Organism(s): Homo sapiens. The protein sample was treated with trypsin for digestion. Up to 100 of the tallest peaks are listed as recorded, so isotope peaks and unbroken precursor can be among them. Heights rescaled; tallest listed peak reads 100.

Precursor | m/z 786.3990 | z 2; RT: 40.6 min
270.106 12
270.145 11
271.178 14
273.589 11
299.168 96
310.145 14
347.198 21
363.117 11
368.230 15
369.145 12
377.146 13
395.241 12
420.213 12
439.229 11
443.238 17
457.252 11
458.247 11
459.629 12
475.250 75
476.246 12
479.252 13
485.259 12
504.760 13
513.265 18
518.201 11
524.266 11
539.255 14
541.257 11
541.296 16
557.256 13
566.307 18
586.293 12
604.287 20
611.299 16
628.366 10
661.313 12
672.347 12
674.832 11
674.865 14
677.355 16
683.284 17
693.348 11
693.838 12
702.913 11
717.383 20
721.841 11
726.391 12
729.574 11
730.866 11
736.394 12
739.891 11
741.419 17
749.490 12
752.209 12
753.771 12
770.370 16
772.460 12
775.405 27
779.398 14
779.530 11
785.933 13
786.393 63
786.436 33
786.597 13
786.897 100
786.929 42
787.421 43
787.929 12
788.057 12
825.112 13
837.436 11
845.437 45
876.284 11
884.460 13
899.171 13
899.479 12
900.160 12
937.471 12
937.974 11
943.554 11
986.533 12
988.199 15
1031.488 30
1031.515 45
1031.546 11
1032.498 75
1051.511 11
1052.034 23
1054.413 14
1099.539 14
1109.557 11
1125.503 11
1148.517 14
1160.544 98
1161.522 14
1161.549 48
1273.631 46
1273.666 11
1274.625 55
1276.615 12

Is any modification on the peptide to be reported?
Yes, the following: carbamidomethylation on E6.

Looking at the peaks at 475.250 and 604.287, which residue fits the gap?
The gap comes to 129.037. The residue that fits is glutamate (E), residue mass 129.043.

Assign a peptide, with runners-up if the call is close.
IGQLEE(cam)QLEQEAK, probability 90%

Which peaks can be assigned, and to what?
m/z 347.198: y3
m/z 475.250: y4
m/z 604.287: y5
m/z 717.383: y6
m/z 845.437: y7
m/z 1031.488: y8
m/z 1160.544: y9
m/z 1273.631: y10
m/z 299.168: b3
m/z 541.296: b5
m/z 586.293: y5-H2O
m/z 524.266: b5-NH3
m/z 271.178: a3
m/z 557.256: int. QLEE(cam)
m/z 1161.549: y9 isotope
m/z 1274.625: y10 isotope

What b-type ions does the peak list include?
b3 and b5.

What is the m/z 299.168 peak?
m/z 299.168 is identified as b3, representing the first 3 residues (IGQ), charge 1+.

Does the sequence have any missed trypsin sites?
None.

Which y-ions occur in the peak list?
y3, y4, y5, y6, y7, y8, y9 and y10.